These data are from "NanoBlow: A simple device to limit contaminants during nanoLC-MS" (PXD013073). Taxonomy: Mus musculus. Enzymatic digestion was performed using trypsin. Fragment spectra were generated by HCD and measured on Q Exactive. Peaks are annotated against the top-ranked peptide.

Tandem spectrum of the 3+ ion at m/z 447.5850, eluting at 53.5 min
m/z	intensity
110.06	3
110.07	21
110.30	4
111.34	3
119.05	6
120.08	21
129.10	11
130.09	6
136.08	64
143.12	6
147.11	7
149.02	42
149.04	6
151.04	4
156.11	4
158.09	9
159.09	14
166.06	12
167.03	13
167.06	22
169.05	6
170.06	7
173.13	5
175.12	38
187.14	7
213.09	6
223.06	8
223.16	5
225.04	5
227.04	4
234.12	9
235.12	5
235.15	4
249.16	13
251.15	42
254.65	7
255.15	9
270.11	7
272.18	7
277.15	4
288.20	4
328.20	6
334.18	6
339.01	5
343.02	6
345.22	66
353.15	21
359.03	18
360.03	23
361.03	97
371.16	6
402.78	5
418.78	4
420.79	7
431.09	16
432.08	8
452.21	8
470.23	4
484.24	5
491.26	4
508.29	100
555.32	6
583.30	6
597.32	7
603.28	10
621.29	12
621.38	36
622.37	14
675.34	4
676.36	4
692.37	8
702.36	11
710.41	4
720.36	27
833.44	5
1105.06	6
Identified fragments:
110.07 imm. H
136.08 imm. Y
158.09 y1-NH3+
175.12 y1+
213.09 int(PD)
223.16 a2+
235.12 int(HP)
249.16 int(LY-CO)
251.15 b2+
254.65 y4++
270.11 int(PDG)
277.15 int(LY)
288.20 y2+
328.20 y3-NH3+
334.18 int(LYG)
345.22 y3+
371.16 int(PDGT)
470.23 int(PDGTV)
491.26 y4-NH3+
508.29 y4+
603.28 b6-H2O+
621.29 b6+
621.38 y5+
692.37 a7+
702.36 b7-H2O+
720.36 b7+
833.44 b8+
Possible peptides: {"LHPDGTVLYGLR": "99%"}
PTMs: none; Formula: C61H97N17O17; Calculated monoisotopic mass: 1339.7248 Da; Mass error: +6.2 ppm; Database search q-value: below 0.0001; Neutral mass: 1339.733 Da